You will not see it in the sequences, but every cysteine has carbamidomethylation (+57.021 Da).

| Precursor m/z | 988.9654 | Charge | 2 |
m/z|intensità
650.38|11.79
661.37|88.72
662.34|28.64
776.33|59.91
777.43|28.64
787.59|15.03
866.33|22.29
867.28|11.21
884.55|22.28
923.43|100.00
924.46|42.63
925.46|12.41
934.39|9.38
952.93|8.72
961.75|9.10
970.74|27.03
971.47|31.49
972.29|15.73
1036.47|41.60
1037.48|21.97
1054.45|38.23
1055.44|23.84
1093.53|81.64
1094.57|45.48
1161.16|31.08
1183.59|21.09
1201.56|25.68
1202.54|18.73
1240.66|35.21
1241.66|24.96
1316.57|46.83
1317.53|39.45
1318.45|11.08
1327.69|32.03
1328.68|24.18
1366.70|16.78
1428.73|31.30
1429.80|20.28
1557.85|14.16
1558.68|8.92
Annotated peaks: 661.37 is y6; 776.33 is y7; 923.43 is y8; 1036.47 is y9; 1093.53 is y10; 1240.66 is y11; 1327.69 is y12; 1428.73 is y13; 1557.85 is y14; 650.38 is b7; 1054.45 is b11; 1201.56 is b12; 1316.57 is b13; 866.33 is b9-H2O; 1183.59 is b12-H2O; 662.34 is y6 13C; 777.43 is y7 13C; 867.28 is b9-H2O 13C; 924.46 is y8 13C; 1037.48 is y9 13C; 1055.44 is b11 13C; 1094.57 is y10 13C; 1202.54 is b12 13C; 1241.66 is y11 13C; 1317.53 is b13 13C; 1328.68 is y12 13C; 1429.80 is y13 13C; 1558.68 is y14 13C
Possible identities:
  GGAAYETSFGIFDPSTQTK, near certain, 99%
Formula: C88H129N21O31; Theoretical neutral mass: 1975.9163 Da; Explained intensity: 82%; Protein's organism: Ceratopteris richardii; Precursor neutral mass: 1975.916 Da; Order not shown by the fragments: G1-Y5, P14-K19

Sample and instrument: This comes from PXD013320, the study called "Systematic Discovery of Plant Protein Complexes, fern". Taxonomy: Ceratopteris richardii. Digestion: trypsin. What were the spectra measured on? Orbitrap Fusion. Fragment tolerance: 0.5 m/z.